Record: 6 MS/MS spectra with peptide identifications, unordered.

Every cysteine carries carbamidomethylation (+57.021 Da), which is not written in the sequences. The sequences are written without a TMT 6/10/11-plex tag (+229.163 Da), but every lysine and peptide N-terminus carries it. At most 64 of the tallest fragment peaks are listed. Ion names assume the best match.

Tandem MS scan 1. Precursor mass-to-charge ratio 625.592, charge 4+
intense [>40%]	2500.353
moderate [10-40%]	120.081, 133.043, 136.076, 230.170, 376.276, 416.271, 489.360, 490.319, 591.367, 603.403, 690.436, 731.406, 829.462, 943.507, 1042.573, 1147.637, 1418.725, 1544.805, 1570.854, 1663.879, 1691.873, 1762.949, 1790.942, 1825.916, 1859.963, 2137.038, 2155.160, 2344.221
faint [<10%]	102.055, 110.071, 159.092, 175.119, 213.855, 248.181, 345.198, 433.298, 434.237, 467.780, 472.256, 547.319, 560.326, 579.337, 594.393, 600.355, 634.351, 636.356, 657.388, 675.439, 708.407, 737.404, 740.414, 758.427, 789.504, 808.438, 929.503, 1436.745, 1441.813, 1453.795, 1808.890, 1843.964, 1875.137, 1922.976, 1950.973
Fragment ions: imm E = 102.055, imm F = 120.081, imm Y = 136.076, y1 = 175.119, intact tag = 230.170, b2 = 416.271, y4 = 434.237, y5 = 547.319, b3 = 579.337, y6 = 634.351, b4 = 636.356, y11²⁺ = 708.407, y7 = 731.406, b5 = 737.404, b6 = 808.438, y9 = 929.503, b9 = 1441.813, b10 = 1570.854, y14 = 1762.949
Top candidate: SVYGTAEFKEPTPSLTASR (99%)

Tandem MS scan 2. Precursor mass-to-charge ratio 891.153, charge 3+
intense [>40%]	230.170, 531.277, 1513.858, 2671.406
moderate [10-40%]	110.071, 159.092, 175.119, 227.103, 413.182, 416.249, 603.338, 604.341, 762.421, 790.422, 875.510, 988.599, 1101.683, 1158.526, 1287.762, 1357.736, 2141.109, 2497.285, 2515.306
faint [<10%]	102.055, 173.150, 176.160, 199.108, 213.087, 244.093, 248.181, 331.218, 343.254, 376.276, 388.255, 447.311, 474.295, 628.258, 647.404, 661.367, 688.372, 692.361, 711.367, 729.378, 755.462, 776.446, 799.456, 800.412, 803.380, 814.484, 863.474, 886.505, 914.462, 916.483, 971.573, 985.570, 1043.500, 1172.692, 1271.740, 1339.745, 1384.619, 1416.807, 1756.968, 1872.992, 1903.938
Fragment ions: imm E = 102.055, intact tag = 230.170, b1 = 331.218, y1 = 376.276, b4 = 688.372, y4 = 799.456, b6 = 916.483, y6 = 1271.740, b12 = 1872.992
Top candidate: TIEDLDENQLKDEFFK (90%)

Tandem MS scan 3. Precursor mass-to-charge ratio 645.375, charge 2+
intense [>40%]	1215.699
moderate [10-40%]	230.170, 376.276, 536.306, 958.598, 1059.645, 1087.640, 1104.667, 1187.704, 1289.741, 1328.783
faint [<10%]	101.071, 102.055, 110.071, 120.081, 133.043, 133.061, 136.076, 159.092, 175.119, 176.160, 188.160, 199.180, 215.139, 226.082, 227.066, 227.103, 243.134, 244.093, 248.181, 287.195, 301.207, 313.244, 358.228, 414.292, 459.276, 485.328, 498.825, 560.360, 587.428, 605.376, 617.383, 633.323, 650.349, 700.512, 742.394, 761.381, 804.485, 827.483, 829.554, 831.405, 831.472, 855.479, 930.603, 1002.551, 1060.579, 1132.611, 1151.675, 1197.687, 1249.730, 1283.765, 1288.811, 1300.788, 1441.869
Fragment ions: imm E = 102.055, imm F = 120.081, y1 = 175.119, intact tag = 230.170, b1 = 287.195, b2 = 358.228, b3 = 459.276, y5 = 605.376, b6 = 742.394, a7 = 827.483, y7 = 831.472, b7 = 855.479, b8 = 1002.551, p = 1289.741
Top candidate: GATPEGIFLR (90%)

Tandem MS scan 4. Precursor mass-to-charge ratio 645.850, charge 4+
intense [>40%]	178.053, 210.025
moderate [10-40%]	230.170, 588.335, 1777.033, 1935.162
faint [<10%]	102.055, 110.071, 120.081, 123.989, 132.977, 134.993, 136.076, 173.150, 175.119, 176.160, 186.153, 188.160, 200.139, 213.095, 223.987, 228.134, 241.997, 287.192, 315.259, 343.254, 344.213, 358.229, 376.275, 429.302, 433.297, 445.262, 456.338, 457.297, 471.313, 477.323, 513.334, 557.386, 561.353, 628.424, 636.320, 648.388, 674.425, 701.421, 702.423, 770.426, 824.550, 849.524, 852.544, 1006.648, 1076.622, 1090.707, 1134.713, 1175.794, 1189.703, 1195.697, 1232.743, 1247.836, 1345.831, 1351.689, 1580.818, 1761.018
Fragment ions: imm E = 102.055, imm H = 110.071, imm Y = 136.076, intact tag = 230.170, y1 = 376.275, y2 = 513.334, b3 = 636.320, b9 = 1580.818
Top candidate: YQDIEKESESASELHK (90%)

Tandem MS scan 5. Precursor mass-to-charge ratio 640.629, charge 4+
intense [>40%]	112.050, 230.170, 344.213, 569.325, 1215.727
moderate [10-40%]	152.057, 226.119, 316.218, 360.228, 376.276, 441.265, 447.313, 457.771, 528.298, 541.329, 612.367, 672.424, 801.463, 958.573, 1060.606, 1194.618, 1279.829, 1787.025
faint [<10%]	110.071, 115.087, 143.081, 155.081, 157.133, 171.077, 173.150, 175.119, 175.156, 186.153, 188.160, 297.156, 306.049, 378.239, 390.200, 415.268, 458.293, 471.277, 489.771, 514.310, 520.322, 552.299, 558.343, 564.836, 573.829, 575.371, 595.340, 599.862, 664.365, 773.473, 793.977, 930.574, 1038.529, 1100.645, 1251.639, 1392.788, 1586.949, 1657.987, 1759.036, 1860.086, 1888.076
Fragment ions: intact tag = 230.170, y1 = 376.276, y5-H2O²⁺ = 378.239, b3²⁺ = 415.268, y2 = 447.313, b4-NH3²⁺ = 471.277, y3-NH3 = 558.343, y3 = 575.371, y4 = 672.424, y5 = 773.473, b8²⁺ = 793.977, y11²⁺ = 801.463, a4 = 930.574, b4 = 958.573, b6 = 1100.645, b8 = 1586.949, b9 = 1657.987, a10 = 1759.036, b10 = 1787.025, a11 = 1860.086, b11 = 1888.076
Top candidate: KQNEAAKEAETPQAK (99%)

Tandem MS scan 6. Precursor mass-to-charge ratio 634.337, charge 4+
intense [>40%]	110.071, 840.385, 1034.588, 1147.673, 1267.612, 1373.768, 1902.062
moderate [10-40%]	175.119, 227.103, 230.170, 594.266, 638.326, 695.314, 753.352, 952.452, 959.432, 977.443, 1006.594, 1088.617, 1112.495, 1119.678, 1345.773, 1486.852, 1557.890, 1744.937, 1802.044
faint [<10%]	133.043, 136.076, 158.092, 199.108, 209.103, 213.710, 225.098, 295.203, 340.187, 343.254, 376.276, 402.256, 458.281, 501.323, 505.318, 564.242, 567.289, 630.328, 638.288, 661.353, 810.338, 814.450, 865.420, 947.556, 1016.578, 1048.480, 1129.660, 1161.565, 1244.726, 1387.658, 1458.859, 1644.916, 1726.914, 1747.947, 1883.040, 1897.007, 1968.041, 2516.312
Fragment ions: imm H = 110.071, imm Y = 136.076, y1-NH3 = 158.092, y1 = 175.119, PE-CO internal = 199.108, AH internal = 209.103, HS internal = 225.098, PE internal = 227.103, intact tag = 230.170, IPE internal = 340.187, b3²⁺ = 402.256, y4 = 567.289, y5 = 638.326, y6 = 753.352, y7 = 840.385, b5 = 947.556, y8-H2O = 959.432, y8 = 977.443, a6 = 1006.594, b6-H2O = 1016.578, b6 = 1034.588, y9 = 1048.480, a7 = 1119.678, b7-H2O = 1129.660, b7 = 1147.673, y10 = 1161.565, b8 = 1244.726, a9 = 1345.773, b9 = 1373.768, y12 = 1387.658, a10 = 1458.859, b10 = 1486.852, b11 = 1557.890, b14 = 1897.007, b15 = 1968.041
Top candidate: SKEGSSIPELAHSDAYQTR (99%)

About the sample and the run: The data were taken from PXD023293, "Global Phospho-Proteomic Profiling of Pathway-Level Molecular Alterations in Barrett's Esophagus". The biological material was derived from Homo sapiens. Protein cleavage by trypsin. The data come from Q Exactive HF-X. Peaks come from MaxQuant's processed lists, in which most multiply charged fragments are given as 1+.